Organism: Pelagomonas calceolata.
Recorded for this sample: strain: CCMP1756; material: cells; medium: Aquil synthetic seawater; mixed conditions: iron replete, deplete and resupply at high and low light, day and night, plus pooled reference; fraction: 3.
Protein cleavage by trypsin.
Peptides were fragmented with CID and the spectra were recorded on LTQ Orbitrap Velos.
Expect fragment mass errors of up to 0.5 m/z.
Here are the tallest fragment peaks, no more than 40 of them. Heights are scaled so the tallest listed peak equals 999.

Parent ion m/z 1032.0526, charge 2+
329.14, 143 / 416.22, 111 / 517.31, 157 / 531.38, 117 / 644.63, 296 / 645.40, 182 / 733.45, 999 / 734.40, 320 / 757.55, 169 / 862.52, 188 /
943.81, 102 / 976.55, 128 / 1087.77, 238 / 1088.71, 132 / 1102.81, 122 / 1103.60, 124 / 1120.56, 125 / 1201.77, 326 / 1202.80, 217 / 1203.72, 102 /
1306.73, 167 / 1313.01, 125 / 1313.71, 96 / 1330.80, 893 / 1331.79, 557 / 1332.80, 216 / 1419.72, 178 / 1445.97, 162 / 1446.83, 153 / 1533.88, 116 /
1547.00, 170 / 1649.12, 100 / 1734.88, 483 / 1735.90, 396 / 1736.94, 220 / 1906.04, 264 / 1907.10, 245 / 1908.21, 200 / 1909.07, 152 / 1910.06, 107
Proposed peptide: [TMT6plex]-VSTTDENGSWILASVVR
ID confidence: confident, 99%
Also possible: nothing close
Theoretical neutral mass: 2062.0898 Da
Mass error: +0.4 ppm
Intensity explained: 77%
Bonds covered: 11 of 16
Observed mass: 2062.091 Da
Assignments: 733.45 (b5), 1330.80 (y12), 1331.79 (y12 iso1), 1734.88 (y16), 1735.90 (y16 iso1), 1201.77 (y11), 734.40 (b5 iso1), 644.63 (y6), 1087.77 (y10), 1202.80 (y11 iso1), 862.52 (b6), 1419.72 (b11), 1547.00 (y14), 757.55 (y7), 1306.73 (b10), 1445.97 (y13), 517.31 (b3), 1446.83 (y13 iso1), 329.14 (b1), 1088.71 (y10 iso1), 976.55 (b7), 1120.56 (b9), 1103.60 (b9-NH3), 531.38 (y5), 416.22 (b2), 943.81 (y8), 1313.71 (y12-NH3)